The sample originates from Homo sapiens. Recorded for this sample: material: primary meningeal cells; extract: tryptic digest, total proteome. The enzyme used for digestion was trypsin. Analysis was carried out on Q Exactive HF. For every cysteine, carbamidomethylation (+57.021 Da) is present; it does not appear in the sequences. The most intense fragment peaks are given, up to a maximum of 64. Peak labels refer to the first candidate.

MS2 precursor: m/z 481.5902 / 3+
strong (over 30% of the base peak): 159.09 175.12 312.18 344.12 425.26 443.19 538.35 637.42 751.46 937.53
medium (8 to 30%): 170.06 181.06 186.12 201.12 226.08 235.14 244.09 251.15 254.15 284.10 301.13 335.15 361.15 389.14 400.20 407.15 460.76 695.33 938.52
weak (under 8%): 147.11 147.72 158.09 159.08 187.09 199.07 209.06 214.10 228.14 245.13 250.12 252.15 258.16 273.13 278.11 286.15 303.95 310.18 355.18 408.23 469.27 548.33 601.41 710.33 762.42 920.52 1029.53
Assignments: Imm-W 159.09 | y4 538.35 | y3 425.26 | y1 175.12 | y6 751.46 | y5 637.42 | y2 312.18 | y7 937.53 | b2-H2O 226.08 | int(WN) 301.13 | b2 244.09 | b3-H2O 389.14 | y7-NH3^2 460.76 | int(VWN) 400.20 | b3 407.15 | int(LH) 251.15 | int(VW) 286.15 | y1-NH3 158.09 | y3-NH3 408.23 | int(VW-CO) 258.16 | y7-NH3 920.52 | int(NY) 278.11 | int(NY-CO) 250.12 | int(WN-CO) 273.13 | y7^2 469.27
Candidate: ENYVWNVLLHR
Chance of being right: 99%
Runners-up: none
Modifications: none
Formula: C67H99N19O17
Matched intensity: 65%
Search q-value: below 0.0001
Source protein: Golgi-specific brefeldin A-resistance guanine nucleotide exchange factor 1 (GBF1, Q92538)
Protein positions: 897-907
Measured neutral mass: 1441.749 Da